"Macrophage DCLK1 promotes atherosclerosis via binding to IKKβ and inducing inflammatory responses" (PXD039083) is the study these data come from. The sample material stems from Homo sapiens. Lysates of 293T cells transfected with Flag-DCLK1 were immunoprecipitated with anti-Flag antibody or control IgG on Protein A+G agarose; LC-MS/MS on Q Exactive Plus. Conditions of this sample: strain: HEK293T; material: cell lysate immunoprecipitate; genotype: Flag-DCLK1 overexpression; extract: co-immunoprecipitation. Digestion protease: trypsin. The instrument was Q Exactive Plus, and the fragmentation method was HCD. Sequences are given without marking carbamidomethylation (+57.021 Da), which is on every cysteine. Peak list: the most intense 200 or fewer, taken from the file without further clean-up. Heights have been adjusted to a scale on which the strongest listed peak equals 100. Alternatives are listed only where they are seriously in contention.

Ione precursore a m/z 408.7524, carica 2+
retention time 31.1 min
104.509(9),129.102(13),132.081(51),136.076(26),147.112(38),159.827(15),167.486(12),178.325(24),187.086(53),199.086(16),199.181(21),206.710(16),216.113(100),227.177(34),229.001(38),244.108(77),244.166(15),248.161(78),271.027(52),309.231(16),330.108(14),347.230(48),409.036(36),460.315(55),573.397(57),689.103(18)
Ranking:
* GWILVTK 0.99
Modified residues: none
Calculated monoisotopic mass: 815.4905 Da
Error: -0.3 ppm
From protein: Sorting nexin-17 (SNX17, Q15036)
Protein positions: 235-241
Organism: Homo sapiens
Measured neutral mass: 815.490 Da
Order taken from the database: G1-W2
Peaks accounted for:
- y1, 147.11
- y2, 248.16
- y3, 347.23
- y4, 460.32
- y5, 573.40
- b2, 244.11
- y1-H2O, 129.10
- a2, 216.11
- internal IL-CO, 199.18
- internal IL, 227.18